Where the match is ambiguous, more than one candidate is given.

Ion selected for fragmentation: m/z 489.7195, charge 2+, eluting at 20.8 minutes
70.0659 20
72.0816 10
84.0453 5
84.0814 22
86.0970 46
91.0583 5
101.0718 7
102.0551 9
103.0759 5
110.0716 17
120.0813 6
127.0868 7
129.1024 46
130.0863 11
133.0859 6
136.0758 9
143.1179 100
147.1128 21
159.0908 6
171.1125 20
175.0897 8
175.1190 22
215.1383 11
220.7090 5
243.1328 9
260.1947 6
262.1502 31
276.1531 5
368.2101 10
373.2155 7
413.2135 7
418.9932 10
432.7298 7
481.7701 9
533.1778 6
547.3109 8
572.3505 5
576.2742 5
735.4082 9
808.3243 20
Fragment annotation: {"147.1128": "y1", "276.1531": "y2", "413.2135": "y3", "576.2742": "y4", "808.3243": "y6", "171.1125": "b2", "129.1024": "y1-H2O", "130.0863": "y1-NH3", "143.1179": "a2", "533.1778": "CEYH internal", "84.0453": "imm. E-H2O", "84.0814": "imm. K-NH3", "86.0970": "imm. L/I", "102.0551": "imm. E", "110.0716": "imm. H", "136.0758": "imm. Y"}
Possible identities:
  GICEYHEK (high, 99%)
Modified residues: none; Monoisotopic mass: 977.4277 Da; Share of listed intensity explained: 61%; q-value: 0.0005

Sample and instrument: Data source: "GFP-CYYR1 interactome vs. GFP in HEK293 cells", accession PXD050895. The sample under study is from Homo sapiens. The proteins were cleaved with trypsin. Instrument used: Q Exactive HF-X. Fragmentation used: HCD.